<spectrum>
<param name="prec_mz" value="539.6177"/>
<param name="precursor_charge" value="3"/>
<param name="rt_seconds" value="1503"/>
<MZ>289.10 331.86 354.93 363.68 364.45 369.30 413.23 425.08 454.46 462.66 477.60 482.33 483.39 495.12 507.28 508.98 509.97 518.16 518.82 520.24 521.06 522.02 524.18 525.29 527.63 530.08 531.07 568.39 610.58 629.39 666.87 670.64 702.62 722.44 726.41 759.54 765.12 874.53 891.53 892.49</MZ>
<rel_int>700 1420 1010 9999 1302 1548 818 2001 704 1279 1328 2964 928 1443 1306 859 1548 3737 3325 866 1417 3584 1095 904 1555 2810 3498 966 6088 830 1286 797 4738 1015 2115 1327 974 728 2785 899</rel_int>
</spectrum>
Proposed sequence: VNALHELNPM[Oxidation]LGHR (very strong, 99%)
Calculated mass: 1615.8253 Da
Error: +3.7 ppm
Explained intensity: 51%
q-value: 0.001
Source protein: Pyruvate, phosphate dikinase (Tb11.02.4150, Q385E1)
Residues: 678-691
Observed mass: 1615.831 Da
Order taken from the database: V1-N2, H5-E6, L7-N8, G12-R14
Interpreted peaks: y3 +GHR (369.30); y4 +L (482.33); y5 +M[Oxidation] (629.39); y6 +P (726.41); y6^2 (363.68); y8^2 +LN (477.60); y10^2 +HE (610.58); y11^2 +L (666.87); y12^2 +A (702.62); b8 (891.53); b9^2 +P (495.12); b10^2 +M[Oxidation] (568.39); b8-NH3 (874.53); y13^2 or b7-H2O (759.54); y4 13C (483.39); b8 13C (892.49)

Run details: organism=Trypanosoma brucei. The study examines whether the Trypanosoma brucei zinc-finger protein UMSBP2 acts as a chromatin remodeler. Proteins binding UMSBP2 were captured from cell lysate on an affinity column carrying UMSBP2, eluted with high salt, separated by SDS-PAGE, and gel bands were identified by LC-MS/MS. The sample: material: cell lysate; treatment: affinity pull-down with TbUMSBP2 bait; extract: high-salt eluate, SDS-PAGE gel band, tryptic digest. The enzyme used for digestion was trypsin. Fragment spectra were generated by CID and measured on LTQ Orbitrap. Expect fragment mass errors of up to 0.5 m/z.